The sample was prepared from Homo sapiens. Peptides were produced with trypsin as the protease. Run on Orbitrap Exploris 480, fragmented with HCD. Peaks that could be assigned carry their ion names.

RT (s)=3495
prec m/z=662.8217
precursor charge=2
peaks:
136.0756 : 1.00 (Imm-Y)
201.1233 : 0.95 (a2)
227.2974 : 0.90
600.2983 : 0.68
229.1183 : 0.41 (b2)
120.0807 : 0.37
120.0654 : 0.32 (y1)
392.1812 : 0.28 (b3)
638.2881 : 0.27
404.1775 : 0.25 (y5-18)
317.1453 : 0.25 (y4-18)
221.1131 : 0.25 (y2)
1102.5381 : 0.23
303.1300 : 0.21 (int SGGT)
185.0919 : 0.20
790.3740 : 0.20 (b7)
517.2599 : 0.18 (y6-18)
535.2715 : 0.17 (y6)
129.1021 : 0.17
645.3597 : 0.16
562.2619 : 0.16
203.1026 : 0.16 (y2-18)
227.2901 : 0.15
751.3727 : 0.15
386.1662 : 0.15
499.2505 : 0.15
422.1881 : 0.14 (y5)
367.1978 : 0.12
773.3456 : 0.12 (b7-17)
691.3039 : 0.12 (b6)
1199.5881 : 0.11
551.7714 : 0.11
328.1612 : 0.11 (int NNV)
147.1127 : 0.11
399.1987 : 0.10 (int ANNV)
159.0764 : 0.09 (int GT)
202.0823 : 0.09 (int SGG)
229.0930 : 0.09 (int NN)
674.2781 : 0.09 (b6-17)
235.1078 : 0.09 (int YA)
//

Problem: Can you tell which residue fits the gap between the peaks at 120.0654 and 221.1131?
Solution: A residue mass of 101.0477, that of threonine (T), matches the observed gap of 101.0477.

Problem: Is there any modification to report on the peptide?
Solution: No, nothing to report.

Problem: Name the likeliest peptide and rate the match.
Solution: DLYANNVLSGGTT (prob. 0.99)

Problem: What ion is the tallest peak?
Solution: For m/z 136.0756, the assignment is Imm-Y: the immonium ion of tyrosine.

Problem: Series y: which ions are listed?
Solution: y1, y2, y5 and y6.